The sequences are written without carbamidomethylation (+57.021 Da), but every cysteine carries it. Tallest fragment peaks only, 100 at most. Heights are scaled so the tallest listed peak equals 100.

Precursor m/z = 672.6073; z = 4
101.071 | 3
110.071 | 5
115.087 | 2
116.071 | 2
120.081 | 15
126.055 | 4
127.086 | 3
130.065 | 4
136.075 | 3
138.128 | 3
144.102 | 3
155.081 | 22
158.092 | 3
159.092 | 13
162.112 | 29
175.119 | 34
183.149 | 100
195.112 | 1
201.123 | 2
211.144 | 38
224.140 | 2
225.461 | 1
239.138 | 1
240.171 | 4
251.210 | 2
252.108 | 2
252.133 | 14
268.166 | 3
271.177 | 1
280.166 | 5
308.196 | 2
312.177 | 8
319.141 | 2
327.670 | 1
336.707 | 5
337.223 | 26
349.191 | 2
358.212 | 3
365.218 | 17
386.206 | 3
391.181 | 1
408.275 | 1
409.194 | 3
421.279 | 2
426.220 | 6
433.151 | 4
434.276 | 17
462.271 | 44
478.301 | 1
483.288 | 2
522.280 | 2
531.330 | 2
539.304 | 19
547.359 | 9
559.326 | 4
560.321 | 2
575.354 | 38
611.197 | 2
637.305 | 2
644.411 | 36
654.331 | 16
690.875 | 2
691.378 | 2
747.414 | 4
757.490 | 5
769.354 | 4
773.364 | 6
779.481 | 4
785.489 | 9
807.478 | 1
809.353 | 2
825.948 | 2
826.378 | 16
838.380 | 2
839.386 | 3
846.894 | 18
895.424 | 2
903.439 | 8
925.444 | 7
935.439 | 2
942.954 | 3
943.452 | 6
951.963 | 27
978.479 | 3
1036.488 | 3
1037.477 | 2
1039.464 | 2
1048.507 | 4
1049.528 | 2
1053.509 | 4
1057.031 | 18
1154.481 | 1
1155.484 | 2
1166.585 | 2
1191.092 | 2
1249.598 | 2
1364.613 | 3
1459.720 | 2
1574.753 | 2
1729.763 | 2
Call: not identified
Neutral mass: 2686.400 Da

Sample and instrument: Protease used: trypsin. Source instrument: Q Exactive.